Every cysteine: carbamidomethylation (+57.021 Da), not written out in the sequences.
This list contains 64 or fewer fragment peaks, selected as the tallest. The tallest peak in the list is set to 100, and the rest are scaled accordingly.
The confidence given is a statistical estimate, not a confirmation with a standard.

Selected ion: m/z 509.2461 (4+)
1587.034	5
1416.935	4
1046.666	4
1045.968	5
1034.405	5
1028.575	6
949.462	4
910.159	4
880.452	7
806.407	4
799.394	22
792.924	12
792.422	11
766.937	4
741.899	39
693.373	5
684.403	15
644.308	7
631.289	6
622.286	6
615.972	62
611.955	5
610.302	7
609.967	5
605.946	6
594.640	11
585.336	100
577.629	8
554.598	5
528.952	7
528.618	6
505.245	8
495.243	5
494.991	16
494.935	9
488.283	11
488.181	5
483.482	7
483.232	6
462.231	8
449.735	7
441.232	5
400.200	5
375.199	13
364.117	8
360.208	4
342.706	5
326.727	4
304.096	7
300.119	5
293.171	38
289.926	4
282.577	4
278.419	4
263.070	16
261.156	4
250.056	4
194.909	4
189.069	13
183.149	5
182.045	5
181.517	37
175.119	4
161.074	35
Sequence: GMDM(ox)TPGGKDESKVPLAER
Confidence: 99%
Elemental formula: C83H140N24O31S2 | Calculated mass: 2032.9558 Da | Share of listed intensity explained: 65% | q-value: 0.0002 | Precursor neutral mass: 2032.955 Da | Residues the ladder does not order: G7-D10, E11-K13, A17-E18
Labelled peaks:
1587.034	5 (n/a)
1416.935	4 (n/a)
1046.666	4 (n/a)
1045.968	5 (n/a)
1034.405	5 (n/a)
1028.575	6 (y9+)
949.462	4 (n/a)
910.159	4 (n/a)
880.452	7 (n/a)
806.407	4 (n/a)
799.394	22 (n/a)
792.924	12 (y15++ isotope)
792.422	11 (y15++)
766.937	4 (n/a)
741.899	39 (y14++)
693.373	5 (y13++)
684.403	15 (y6+)
644.308	7 (n/a)
631.289	6 (n/a)
622.286	6 (n/a)
615.972	62 (y17+++)
611.955	5 (n/a)
610.302	7 (n/a)
609.967	5 (n/a)
605.946	6 (n/a)
594.640	11 (n/a)
585.336	100 (y5+)
577.629	8 (y16+++)
554.598	5 (n/a)
528.952	7 (y15+++ isotope)
528.618	6 (y15+++)
505.245	8 (n/a)
495.243	5 (y18++++ isotope)
494.991	16 (y18++++)
494.935	9 (y14+++)
488.283	11 (y4+)
488.181	5 (b5-CH4SO+)
483.482	7 (n/a)
483.232	6 (n/a)
462.231	8 (y17++++)
449.735	7 (n/a)
441.232	5 (n/a)
400.200	5 (n/a)
375.199	13 (y3+)
364.117	8 (int. DM(ox)T)
360.208	4 (n/a)
342.706	5 (y6++)
326.727	4 (n/a)
304.096	7 (b3+)
300.119	5 (n/a)
293.171	38 (y5++)
289.926	4 (n/a)
282.577	4 (n/a)
278.419	4 (n/a)
263.070	16 (int. DM(ox))
261.156	4 (n/a)
250.056	4 (n/a)
194.909	4 (n/a)
189.069	13 (b2+)
183.149	5 (n/a)
182.045	5 (n/a)
181.517	37 (n/a)
175.119	4 (y1+)
161.074	35 (a2+)

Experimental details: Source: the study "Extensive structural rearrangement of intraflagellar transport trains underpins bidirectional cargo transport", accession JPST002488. organism=Chlamydomonas reinhardtii. Recorded for this sample: strain: CC-4422 (dhc1b-3, mt+); genotype: dhc1b-3 temperature-sensitive dynein-2 heavy chain mutant; material: cilia; treatment: 34 °C for 10 hours, in situ DSSO cross-linking; medium: Tris-acetate-phosphate (TAP); extract: DSSO cross-linked peptides, size exclusion chromatography fraction; fraction: SEC C4. Peptides were produced with trypsin as the protease. Mass spectrometer: Orbitrap Eclipse.